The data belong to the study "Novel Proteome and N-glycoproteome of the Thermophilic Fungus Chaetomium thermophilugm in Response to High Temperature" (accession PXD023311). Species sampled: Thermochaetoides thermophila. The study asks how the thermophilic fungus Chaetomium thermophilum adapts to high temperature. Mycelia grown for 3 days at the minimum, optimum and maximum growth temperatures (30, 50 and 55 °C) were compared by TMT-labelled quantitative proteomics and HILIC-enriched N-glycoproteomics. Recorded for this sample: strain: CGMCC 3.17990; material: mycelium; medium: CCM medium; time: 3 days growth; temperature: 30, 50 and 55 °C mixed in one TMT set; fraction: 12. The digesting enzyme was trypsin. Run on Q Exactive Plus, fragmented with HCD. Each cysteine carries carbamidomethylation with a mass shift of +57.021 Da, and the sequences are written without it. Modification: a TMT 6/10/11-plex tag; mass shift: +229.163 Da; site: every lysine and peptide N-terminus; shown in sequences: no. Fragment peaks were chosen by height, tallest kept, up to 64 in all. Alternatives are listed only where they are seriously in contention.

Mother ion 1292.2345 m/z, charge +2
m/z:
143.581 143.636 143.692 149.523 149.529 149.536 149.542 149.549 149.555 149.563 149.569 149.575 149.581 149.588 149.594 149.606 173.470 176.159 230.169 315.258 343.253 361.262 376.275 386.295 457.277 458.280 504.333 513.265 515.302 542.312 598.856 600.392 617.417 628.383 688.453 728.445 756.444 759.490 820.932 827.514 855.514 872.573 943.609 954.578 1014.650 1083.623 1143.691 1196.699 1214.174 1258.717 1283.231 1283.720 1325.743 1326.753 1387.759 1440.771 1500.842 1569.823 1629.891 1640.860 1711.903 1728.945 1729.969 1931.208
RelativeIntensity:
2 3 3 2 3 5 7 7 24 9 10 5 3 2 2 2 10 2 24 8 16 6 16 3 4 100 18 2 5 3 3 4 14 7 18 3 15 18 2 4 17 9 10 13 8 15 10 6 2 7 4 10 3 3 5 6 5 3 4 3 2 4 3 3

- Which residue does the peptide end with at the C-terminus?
  It is lysine (K).

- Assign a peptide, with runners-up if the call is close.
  {"LN[+0.9840]GLQVVELEDEAALAALQK": "99%"}

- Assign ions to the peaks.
  230.169 whole tag; 315.258 a1; 343.253 b1; 376.275 y1; 458.280 b2; 504.333 y2; 515.302 b3; 600.392 y3-NH3; 617.417 y3; 628.383 b4; 688.453 y4; 728.445 a5; 756.444 b5; 759.490 y5; 827.514 a6; 855.514 b6; 872.573 y6; 943.609 y7; 954.578 b7; 1014.650 y8; 1083.623 b8; 1143.691 y9; 1196.699 b9; 1258.717 y10; 1283.231 prec-H2O(2+); 1283.720 prec-NH3(2+); 1325.743 b10; 1326.753 b10 13C; 1387.759 y11; 1440.771 b11; 1500.842 y12; 1569.823 b12; 1629.891 y13; 1640.860 b13; 1711.903 b14; 1728.945 y14

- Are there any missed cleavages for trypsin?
  None present.

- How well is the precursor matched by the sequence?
  m/z (calc) = 1292.2359; error = -1.1 ppm.

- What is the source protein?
  Putative pyridoxal phosphate binding protein (CTHT_0003130, G0RZJ0, Chaetomium thermophilum), residues 147 to 166.